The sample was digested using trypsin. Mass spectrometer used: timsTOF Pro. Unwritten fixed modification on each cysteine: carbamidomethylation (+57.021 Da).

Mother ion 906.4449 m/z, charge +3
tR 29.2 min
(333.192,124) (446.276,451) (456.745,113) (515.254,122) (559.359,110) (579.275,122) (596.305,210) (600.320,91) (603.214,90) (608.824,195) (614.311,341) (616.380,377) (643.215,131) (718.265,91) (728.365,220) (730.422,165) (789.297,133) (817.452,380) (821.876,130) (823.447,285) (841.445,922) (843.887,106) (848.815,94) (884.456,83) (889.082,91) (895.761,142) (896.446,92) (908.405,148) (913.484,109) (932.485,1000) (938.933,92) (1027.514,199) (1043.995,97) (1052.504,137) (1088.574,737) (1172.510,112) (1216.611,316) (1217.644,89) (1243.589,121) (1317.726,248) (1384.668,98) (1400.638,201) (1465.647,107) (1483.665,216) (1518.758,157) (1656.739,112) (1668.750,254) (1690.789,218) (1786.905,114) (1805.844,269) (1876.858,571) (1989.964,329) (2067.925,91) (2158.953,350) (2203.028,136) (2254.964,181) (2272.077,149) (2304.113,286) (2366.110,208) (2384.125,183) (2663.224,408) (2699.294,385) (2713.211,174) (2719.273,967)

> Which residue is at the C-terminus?
Arginine [R].

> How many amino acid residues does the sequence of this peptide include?
The peptide has 27 residues.

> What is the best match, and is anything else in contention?
QADVTVNIADGDNSTQGVDSNGIITGR, 0.98

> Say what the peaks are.
y3 at 333.192 | y4 at 446.276 | b5 at 515.254 | y5 at 559.359 | b6-18 at 596.305 | y12^2 at 608.824 | b6 at 614.311 | y6 at 616.380 | b7 at 728.365 | y7 at 730.422 | y8 at 817.452 | b8-18 at 823.447 | b8 at 841.445 | y9 at 932.485 | y19^2 at 938.933 | b10 at 1027.514 | y21-17^2 at 1043.995 | y21^2 at 1052.504 | y11 at 1088.574 | y12 at 1216.611 | b14 at 1400.638 | b15-18 at 1483.665 | y15 at 1518.758 | b17-18 at 1668.750 | y17 at 1690.789 | y18 at 1805.844 | y19 at 1876.858 | y20 at 1989.964 | b22 at 2158.953 | y22 at 2203.028 | b23 at 2272.077 | y23 at 2304.113

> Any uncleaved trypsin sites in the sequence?
No.

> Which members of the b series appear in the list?
b5, b6, b7, b8, b10, b14, b22 and b23.